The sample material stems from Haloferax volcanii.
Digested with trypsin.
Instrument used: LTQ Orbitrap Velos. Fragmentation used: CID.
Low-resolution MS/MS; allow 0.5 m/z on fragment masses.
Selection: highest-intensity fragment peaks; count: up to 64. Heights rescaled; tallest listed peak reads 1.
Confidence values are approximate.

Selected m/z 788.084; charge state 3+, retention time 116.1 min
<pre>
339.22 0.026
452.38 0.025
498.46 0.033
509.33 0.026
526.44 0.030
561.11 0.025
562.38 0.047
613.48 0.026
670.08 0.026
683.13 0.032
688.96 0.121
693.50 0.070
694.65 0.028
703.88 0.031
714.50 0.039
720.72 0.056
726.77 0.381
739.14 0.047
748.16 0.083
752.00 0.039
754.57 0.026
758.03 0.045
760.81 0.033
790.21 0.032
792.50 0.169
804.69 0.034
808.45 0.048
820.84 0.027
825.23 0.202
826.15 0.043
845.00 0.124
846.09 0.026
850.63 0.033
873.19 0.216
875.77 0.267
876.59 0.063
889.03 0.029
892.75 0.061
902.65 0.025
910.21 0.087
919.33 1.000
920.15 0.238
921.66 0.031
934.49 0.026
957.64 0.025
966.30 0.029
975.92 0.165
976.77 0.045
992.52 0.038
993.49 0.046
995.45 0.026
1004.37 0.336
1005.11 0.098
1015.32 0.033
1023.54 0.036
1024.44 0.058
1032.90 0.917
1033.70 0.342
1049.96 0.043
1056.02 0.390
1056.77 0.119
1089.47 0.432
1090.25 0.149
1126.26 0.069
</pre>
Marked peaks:
* 693.50 = y6
* 808.45 = y7
* 992.52 = y9
* 739.14 = y14^2
* 825.23 = y16^2
* 875.77 = y17^2
* 919.33 = y18^2
* 975.92 = y19^2
* 1004.37 = y20^2
* 1032.90 = y21^2
* 688.96 = y21^3
* 1089.47 = y22^2
* 726.77 = y22^3
* 526.44 = b6
* 714.50 = b8
* 957.64 = b11
* 910.21 = y18-H2O^2
* 339.22 = b4-NH3
* 694.65 = y6+i
Suggested sequence: GQLGGLSTATADAVKALDAFGKDR 0.99
Chemical formula: C101H168N30O35
Calculated mass: 2361.2288 Da
Share of listed intensity explained: 57%
Backbone bonds with an ion: 12 of 23
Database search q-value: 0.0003
Protein: Methylmalonyl Co-A mutase-associated GTPase MeaB (meaB, A0A558G8S4)
Protein positions: 121-144
Protein's organism: Haloferax volcanii
Neutral mass: 2361.230 Da